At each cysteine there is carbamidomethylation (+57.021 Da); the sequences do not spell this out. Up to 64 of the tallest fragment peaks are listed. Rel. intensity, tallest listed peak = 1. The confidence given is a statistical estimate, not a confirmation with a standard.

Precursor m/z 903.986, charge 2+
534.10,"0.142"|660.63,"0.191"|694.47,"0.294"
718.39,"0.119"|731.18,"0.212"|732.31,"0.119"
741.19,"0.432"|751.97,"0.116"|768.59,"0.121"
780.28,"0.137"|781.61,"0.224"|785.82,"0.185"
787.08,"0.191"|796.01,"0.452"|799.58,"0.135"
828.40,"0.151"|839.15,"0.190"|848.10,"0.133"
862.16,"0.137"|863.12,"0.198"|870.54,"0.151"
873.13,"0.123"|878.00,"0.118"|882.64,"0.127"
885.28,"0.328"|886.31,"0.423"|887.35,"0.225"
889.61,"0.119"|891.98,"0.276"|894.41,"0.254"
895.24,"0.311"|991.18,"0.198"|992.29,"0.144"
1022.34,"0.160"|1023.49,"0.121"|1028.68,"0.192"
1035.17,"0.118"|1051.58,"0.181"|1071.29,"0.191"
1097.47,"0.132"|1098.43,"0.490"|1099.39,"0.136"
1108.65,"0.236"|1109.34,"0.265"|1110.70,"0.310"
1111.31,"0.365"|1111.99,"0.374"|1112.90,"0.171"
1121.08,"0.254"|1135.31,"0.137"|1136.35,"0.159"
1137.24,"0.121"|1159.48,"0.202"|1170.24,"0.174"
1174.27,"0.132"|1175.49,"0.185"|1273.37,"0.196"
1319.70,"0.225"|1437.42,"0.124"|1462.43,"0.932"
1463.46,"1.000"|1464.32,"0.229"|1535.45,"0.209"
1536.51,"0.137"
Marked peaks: 534.10 = y4, 780.28 = y6, 796.01 = y13²⁺, 895.24 = prec-H2O²⁺
Rank 1: SEKPTELLEFVYVPR [almost certain]
Modifications: none | Chemical formula: C84H131N19O25 | Calculated mass: 1805.9564 Da | Intensity explained: 7% | Species: Ceratopteris richardii | Measured neutral mass: 1805.957 Da | Residues the ladder does not order: S1-E2, K3-E9, F10-V11, Y12-R15

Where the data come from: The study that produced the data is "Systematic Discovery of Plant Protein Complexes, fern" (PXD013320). This sample is of Ceratopteris richardii origin. Conditions of this sample: run type: fraction series; material: frond extract; extract: native extract, size exclusion chromatography. Proteolytic enzyme: trypsin. The instrument in this experiment was Orbitrap Fusion. Fragment m/z values are accurate only to about 0.5.